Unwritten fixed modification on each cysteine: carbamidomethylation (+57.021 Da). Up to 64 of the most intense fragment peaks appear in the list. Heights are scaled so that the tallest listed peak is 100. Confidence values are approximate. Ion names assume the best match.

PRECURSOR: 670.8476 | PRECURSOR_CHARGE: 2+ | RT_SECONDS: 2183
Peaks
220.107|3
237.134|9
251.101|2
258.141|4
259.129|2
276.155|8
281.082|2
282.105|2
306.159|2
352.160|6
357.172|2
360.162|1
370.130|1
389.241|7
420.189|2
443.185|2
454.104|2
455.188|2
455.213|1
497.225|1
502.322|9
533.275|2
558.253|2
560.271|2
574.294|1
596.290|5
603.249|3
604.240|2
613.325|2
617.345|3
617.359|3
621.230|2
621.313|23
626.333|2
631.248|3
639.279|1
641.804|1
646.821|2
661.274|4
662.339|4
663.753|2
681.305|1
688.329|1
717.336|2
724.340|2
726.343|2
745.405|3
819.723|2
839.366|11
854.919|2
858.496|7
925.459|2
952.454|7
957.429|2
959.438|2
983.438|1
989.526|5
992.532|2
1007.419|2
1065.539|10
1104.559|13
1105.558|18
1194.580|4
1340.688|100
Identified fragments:
276.155 y2+ +EK
389.241 y3+ +I
502.322 y4+ +L
617.345 y5+ +D
745.405 y6+ +Q
858.496 y7+ +I
989.526 y8+ +M
1104.559 y9+ +D
621.313 y10++ +H
237.134 b2+ +VH
352.160 b3+ +D
596.290 b5+ +MI
724.340 b6+ +Q
839.366 b7+ +D
420.189 b7++
952.454 b8+ +L
1065.539 b9+ +I
533.275 b9++
1194.580 b10+ +E
258.141 y2-H2O+
259.129 y2-NH3+
662.339 p-NH3++
1340.688 p+
1105.558 y9+ isotope
Proposed peptide: VHDMIQDLIEK
Probability: 99%
Modifications: none
Calculated monoisotopic mass: 1339.6806 Da
Error: +0.0 ppm
Matched intensity: 78%
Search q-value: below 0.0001
Source protein: Quinone oxidoreductase (CCNA_01640, A0A0H3C737)
Location: 271-281
Measured neutral mass: 1339.681 Da
Residues the ladder does not order: none

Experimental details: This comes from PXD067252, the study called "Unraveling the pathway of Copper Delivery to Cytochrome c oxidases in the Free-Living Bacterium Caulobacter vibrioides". Sample origin: Caulobacter vibrioides NA1000. Experimental condition: strain: NA1000; material: whole cells. The protease here was trypsin. Instrument used: timsTOF Pro.